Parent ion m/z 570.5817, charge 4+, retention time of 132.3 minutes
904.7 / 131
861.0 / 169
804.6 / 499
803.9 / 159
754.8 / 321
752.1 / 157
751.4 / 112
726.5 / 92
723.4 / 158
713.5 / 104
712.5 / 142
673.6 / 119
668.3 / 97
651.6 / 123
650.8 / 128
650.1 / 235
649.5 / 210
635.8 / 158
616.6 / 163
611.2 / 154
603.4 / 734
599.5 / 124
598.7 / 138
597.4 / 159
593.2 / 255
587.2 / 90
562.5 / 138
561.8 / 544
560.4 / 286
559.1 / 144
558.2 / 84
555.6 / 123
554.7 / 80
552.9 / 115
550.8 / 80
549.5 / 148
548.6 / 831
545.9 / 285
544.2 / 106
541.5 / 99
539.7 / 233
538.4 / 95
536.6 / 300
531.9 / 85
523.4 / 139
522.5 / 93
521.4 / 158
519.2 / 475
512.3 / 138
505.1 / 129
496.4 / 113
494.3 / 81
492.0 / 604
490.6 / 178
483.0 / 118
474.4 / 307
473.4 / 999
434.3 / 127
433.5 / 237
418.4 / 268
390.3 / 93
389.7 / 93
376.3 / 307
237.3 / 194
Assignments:
m/z 473.4: y(2)
m/z 548.6: b(7) 2+
m/z 492.0: b(6) 2+
m/z 754.8: b(11) 2+
m/z 376.3: y(1)
m/z 474.4: y(2) M+1
m/z 560.4: y(3)
m/z 418.4: b(5) 2+
m/z 593.2: y(9) 2+
m/z 649.5: y(10) 2+
m/z 521.4: b(2)
m/z 673.6: y(4)
Peptide call: K(+229.16)YEQGFITDPVVLSPK(+229.16)
Estimated confidence: 85%
Close rivals: (+229.16)-KYEQGFITDPVVLSPK(+229.16) (15%)
Same sequence; the site is what is uncertain.
Molecular formula: C101[13C]8H173N21[15N]2O29
Monoisotopic mass: 2278.2979 Da
Precursor mass error: -0.1 ppm
Intensity explained: 34%
Bond coverage: 9 of 15
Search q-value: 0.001
Observed mass: 2278.298 Da
Order not fixed by the main ion series: K1-Y2, E3-G5, T8-V11

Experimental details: In terms of species, the sample is from Homo sapiens. The sample: run type: fraction series; strain: Jurkat; material: cells; health: T-cell acute lymphoblastic leukemia cell line; time: 4 hours; tmt channels: vehicle (DMSO) x3, ALV1 1 µM, ALV2 1 µM; fraction: 17. Enzyme: trypsin. Instrument used: Orbitrap Fusion Lumos. Fragmentation used: CID. Fragment m/z values are accurate only to about 0.5.